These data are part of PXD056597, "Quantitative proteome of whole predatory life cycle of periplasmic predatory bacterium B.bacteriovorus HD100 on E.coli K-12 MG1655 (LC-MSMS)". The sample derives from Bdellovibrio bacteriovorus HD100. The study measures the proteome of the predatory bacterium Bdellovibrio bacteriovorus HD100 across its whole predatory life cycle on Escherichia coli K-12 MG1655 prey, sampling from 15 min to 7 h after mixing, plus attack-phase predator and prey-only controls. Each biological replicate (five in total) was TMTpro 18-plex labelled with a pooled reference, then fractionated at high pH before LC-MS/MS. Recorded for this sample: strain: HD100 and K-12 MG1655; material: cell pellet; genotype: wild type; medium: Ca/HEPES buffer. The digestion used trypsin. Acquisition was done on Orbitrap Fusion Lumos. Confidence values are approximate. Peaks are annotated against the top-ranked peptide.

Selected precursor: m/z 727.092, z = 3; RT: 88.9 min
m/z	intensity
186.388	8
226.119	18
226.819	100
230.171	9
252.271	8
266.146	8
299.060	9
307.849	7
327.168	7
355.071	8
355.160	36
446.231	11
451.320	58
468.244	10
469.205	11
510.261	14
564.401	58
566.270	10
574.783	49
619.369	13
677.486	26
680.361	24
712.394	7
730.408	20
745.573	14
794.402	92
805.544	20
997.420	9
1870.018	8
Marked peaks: 226.119 (int PQ), 355.160 (int PQE), 451.320 (y1), 468.244 (int PQEL), 469.205 (int NPQE), 564.401 (y2), 677.486 (y3), 680.361 (b3), 730.408 (b4-CH4SO), 794.402 (b4), 805.544 (y4)
Candidates: {"[TMTpro]-M[Oxidation]EVNPQELIQILK[TMTpro]": "99%"}
Modified residues: a TMTpro tag on the N-terminus, oxidation on M1 and a TMTpro tag on K13; Elemental formula: C85[13C]14H169N19[15N]4O28S; Calculated mass: 2178.2579 Da; Share of listed intensity explained: 55%; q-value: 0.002; Protein's organism: Bdellovibrio bacteriovorus